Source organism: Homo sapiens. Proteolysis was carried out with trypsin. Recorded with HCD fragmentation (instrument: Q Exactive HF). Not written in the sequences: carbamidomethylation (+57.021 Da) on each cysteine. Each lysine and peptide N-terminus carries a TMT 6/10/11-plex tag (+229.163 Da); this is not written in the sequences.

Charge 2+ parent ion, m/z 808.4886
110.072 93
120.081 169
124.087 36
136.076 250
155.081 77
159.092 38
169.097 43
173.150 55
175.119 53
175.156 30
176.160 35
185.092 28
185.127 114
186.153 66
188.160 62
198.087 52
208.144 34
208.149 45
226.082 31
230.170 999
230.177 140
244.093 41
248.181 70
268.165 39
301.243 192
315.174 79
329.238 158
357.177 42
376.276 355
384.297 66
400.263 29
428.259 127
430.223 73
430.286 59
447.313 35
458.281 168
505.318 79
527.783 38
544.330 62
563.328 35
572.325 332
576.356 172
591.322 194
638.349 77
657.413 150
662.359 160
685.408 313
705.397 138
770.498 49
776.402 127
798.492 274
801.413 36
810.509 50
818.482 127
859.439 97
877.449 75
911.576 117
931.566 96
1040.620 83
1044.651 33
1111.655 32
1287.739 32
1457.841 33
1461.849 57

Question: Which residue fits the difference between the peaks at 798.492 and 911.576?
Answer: The distance between the peaks is 113.084, which fits the residue mass of leucine or isoleucine (L/I), 113.084.

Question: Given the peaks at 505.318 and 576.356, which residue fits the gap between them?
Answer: The gap equals 71.038 and corresponds to alanine (A), which has a residue mass of 71.037.

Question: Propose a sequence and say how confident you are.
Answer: VENLLLEAEK [confident]

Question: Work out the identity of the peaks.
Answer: 226.08 [int(EN-18)] | 230.17 [cleaved tag] | 244.09 [int(EN)] | 301.24 [a1] | 329.24 [b1] | 357.18 [int(ENL)] | 376.28 [y1] | 430.29 [a2] | 458.28 [b2] | 505.32 [y2] | 544.33 [a3] | 572.33 [b3] | 576.36 [y3] | 657.41 [a4] | 685.41 [b4] | 705.40 [y4] | 770.50 [a5] | 798.49 [b5] | 818.48 [y5] | 911.58 [b6] | 931.57 [y6] | 1040.62 [b7] | 1044.65 [y7] | 1111.66 [b8] | 1287.74 [y9]

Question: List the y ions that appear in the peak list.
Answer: y1, y2, y3, y4, y5, y6, y7 and y9.